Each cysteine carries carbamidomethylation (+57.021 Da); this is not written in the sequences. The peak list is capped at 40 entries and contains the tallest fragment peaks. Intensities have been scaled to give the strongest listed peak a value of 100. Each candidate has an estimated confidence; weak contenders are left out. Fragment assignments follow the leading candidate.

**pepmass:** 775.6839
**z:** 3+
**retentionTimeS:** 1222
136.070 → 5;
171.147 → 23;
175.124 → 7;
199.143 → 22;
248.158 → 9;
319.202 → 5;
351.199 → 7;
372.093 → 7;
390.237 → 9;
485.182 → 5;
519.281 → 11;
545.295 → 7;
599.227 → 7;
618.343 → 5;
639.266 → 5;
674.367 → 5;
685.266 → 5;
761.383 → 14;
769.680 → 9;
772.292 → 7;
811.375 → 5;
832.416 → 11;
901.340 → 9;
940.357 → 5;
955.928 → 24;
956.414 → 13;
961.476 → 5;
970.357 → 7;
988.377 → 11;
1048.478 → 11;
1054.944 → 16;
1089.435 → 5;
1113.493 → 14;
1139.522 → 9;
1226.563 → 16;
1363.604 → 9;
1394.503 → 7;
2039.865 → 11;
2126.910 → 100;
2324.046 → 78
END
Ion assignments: 248.158 [y2], 319.202 [y3], 390.237 [y4], 519.281 [y5], 618.343 [y6], 1139.522 [y10], 1226.563 [y11], 1363.604 [y12], 955.928 [y17++], 2039.865 [y18], 2126.910 [y19], 1113.493 [y20++], 199.143 [b2], 1054.944 [y19-H2O++], 171.147 [a2], 769.680 [p-H2O+++]
Best match: VVSESTTEEHSTW(kyn)DDVEAATK 0.85; anything else 0.15
Molecular formula: C96H149N25O42
Precursor mass error: +0.3 ppm
Explained intensity: 54%
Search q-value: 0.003
Measured neutral mass: 2324.030 Da
Residues whose order the peaks leave open: S5-E9, T12-D15, T20-K21

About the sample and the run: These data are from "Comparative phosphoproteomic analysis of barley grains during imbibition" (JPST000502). Enzymatic digestion was performed using trypsin. The mass spectrometer used for acquisition was TripleTOF 5600.